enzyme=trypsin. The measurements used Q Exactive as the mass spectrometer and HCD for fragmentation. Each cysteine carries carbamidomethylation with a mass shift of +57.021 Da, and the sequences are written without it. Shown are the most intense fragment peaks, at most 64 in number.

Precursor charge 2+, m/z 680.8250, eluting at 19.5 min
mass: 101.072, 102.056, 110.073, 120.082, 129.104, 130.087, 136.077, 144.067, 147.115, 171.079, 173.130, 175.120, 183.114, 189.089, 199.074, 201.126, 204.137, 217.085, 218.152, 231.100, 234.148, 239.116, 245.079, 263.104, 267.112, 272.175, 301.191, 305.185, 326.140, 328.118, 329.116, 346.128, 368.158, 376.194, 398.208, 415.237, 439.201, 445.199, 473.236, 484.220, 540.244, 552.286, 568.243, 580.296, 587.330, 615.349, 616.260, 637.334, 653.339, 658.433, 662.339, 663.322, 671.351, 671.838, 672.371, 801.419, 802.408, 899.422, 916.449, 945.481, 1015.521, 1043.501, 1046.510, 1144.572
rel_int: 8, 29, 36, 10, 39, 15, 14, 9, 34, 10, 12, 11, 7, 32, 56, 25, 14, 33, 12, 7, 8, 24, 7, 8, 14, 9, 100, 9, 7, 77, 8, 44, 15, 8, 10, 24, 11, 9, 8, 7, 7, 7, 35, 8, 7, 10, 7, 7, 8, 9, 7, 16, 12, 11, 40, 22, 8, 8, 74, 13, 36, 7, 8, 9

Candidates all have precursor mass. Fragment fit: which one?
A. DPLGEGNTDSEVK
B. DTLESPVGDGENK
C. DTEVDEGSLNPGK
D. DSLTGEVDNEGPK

C (DTEVDEGSLNPGK). Series b and y, matched ions: 1 for A, 2 for B, 12 for C and 2 for D.

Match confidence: firm
Peak labels:
Imm-E: 102.056
y1-H2O: 129.104
y1-NH3: 130.087
y1: 147.115
internal-SL-CO: 173.130
internal-SL-H2O: 183.114
a2: 189.089
b2-H2O: 199.074
internal-SL: 201.126
y2: 204.137
b2: 217.085
internal-TE: 231.100
internal-DE: 245.079
y3: 301.191
b3-H2O: 328.118
b3: 346.128
y4-NH3: 398.208
y4: 415.237
b4: 445.199
y6: 615.349
y7: 672.371
y8: 801.419
y9-NH3: 899.422
y9: 916.449
y10: 1015.521
y11: 1144.572